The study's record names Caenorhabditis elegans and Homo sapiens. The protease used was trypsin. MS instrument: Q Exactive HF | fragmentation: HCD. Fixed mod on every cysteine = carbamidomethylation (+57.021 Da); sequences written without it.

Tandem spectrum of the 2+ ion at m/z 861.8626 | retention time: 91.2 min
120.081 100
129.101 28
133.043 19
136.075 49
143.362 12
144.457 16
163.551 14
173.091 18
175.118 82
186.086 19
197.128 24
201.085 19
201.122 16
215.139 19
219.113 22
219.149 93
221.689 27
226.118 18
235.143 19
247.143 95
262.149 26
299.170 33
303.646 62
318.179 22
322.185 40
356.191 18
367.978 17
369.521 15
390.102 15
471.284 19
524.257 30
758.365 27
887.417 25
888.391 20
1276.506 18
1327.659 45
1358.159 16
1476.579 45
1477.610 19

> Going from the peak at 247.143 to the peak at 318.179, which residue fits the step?
The gap is 71.036, which matches alanine (A), residue mass 71.037.

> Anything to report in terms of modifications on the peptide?
Yes. On the peptide: oxidation on W11.

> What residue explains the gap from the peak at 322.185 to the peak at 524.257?
Peak-to-peak difference 202.072; matches tryptophan (W) with oxidation, residue mass 202.074.

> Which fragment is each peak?
y1+ +R (175.12); y2+ +F (322.19); y3+ +W[Oxidation] (524.26); y5+ +SF (758.37); y6+ +E (887.42); y9+ +CND (1276.51); y11+ +AE (1476.58); b2+ +VF (247.14); b3+ +A (318.18); a2+ (219.15); int(AE-CO) (173.09); int(AE) (201.09); int(FA) (219.11); immonium F (120.08); immonium C(cam) (133.04)

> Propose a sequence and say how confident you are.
{"VFAECNDESFW[Oxidation]FR": 0.90}

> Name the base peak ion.
The peak at m/z 120.081 comes from immonium F, that is, the immonium ion of phenylalanine.